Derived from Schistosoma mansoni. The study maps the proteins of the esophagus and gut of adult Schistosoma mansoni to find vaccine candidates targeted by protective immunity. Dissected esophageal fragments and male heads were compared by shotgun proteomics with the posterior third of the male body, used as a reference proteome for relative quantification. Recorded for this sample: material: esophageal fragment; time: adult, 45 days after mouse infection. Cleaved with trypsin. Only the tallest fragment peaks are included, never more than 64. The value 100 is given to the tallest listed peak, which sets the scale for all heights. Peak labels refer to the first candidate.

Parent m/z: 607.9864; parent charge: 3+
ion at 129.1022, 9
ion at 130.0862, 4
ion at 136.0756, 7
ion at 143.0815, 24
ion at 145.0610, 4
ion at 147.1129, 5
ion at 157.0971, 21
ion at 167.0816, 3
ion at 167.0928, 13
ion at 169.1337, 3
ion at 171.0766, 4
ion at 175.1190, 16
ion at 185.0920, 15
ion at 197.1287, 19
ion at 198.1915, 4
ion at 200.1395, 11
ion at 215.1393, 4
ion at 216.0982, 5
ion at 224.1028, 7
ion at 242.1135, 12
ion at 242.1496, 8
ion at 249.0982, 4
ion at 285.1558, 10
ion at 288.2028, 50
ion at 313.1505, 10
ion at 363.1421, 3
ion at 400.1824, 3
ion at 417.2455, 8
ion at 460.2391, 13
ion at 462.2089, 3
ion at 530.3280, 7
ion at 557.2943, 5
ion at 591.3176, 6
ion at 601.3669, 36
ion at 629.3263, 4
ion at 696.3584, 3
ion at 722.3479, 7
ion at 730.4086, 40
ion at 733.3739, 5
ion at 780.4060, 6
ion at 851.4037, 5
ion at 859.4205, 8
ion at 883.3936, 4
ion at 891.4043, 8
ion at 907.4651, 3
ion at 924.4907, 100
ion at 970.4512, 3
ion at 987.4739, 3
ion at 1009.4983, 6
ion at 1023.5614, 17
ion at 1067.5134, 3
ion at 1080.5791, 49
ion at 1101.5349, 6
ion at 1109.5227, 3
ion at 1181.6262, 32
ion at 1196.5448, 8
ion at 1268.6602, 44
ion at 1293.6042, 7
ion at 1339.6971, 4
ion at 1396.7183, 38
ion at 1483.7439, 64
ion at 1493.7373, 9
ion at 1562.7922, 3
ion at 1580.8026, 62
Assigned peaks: 129.1022: int. GV-CO, 143.0815: b_2, 145.0610: int. SG, 157.0971: int. GV, 167.0816: int. PS-H2O, 169.1337: int. VP-CO, 175.1190: y_1, 185.0920: int. PS, 197.1287: int. VP, 216.0982: int. SGA, 224.1028: int. PSG-H2O, 242.1135: int. PSG, 242.1496: b_3, 288.2028: y_2, 313.1505: int. PSGA, 400.1824: int. PSGAS, 417.2455: y_3, 530.3280: y_4, 591.3176: y_10(2+), 601.3669: y_5, 730.4086: y_6, 733.3739: y_14-H2O(2+), 907.4651: y_7-NH3, 924.4907: y_7, 1023.5614: y_8, 1080.5791: y_9, 1181.6262: y_10, 1268.6602: y_11, 1339.6971: y_12, 1396.7183: y_13, 1483.7439: y_14, 1562.7922: y_15-H2O, 1580.8026: y_15
Proposed peptide: AAVPSGASTGVH(cam)EALELR
Confidence: highly likely
Modified residues: carbamidomethylation on H12
Mass error: -0.4 ppm
Intensity explained: 80%
Order taken from the database: none